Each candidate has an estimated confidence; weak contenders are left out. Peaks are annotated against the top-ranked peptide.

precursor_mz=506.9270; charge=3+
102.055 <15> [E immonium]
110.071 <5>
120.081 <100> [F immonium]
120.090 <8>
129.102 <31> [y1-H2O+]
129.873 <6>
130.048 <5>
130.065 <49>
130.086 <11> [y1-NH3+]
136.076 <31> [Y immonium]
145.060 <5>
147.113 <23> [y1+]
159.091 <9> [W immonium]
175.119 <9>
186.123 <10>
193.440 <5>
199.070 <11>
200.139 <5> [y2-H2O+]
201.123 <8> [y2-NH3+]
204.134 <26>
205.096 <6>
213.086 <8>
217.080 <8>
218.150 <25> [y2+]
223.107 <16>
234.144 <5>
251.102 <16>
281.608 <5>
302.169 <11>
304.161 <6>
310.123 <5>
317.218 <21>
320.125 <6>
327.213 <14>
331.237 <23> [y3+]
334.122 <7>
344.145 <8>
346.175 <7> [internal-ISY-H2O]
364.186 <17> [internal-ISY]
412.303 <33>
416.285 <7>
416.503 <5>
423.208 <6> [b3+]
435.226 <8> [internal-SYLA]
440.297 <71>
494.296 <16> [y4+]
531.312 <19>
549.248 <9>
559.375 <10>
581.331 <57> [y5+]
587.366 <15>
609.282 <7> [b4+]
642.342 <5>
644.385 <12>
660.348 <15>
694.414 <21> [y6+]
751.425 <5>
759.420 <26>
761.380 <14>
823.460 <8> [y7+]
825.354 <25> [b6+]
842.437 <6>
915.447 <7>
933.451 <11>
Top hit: KFM[Oxidation]WSEISYLAK (prob. 99%)
Elemental formula: C72H107N15O19S
Theoretical neutral mass: 1517.7588 Da
Mass error: +0.2 ppm
Matched intensity: 45%
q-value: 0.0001
From protein: Alpha-mannosidase 2 (Man2a1, P27046)
Location: 209-220
Organism: Mus musculus
Measured neutral mass: 1517.759 Da
Probably co-isolated: RLGIFGDTEDVLGK, 3+, precursor 507.28. Ions: y2+ 204.134, y3+ 317.218, b3+ 327.213, y4+ 416.285, b4+ 440.297, y5+ 531.312, b5+ 587.366, b6+ 644.385, y9+ 933.451

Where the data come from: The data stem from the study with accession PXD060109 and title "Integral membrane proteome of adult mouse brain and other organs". The sample was sourced from Mus musculus. The sample: genotype: wild type; material: spleen; extract: integral membrane fraction (carbonate-extracted); time: adult. Enzymatic digestion was performed using trypsin.